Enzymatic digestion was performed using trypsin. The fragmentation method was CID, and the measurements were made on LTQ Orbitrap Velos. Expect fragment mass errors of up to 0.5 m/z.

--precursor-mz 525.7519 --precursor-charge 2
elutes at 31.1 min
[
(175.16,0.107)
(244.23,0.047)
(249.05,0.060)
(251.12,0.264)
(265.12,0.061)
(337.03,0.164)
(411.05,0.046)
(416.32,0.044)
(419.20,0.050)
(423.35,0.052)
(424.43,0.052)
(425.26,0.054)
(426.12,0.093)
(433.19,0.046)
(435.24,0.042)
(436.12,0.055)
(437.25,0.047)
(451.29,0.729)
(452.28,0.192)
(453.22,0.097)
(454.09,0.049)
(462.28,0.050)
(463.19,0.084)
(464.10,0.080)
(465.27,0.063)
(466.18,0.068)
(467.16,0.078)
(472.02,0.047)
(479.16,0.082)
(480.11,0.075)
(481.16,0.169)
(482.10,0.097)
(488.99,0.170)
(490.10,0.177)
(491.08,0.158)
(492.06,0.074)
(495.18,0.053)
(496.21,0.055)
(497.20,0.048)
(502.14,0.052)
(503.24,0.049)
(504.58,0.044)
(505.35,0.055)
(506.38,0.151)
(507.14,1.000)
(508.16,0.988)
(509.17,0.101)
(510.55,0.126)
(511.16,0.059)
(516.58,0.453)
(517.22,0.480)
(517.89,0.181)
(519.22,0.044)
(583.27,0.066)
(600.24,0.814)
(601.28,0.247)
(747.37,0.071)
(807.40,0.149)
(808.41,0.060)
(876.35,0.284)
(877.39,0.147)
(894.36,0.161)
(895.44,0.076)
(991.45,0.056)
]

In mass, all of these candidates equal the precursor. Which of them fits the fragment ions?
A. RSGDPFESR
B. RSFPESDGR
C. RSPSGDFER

The answer is C. Ion matches (b and y): 6 for A, 5 for B and 8 for C.

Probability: 0.99
Peak annotations:
- y1, 175.16
- b2, 244.23
- y3-H2O, 433.19
- y3, 451.29
- y3 iso1, 452.28
- b5-H2O, 467.16
- parent-H2O^2, 517.22
- b6-NH3, 583.27
- b6, 600.24
- b6 iso1, 601.28
- b7, 747.37
- y7, 807.40
- y7 iso1, 808.41
- b8, 876.35
- y8, 894.36
- y8 iso1, 895.44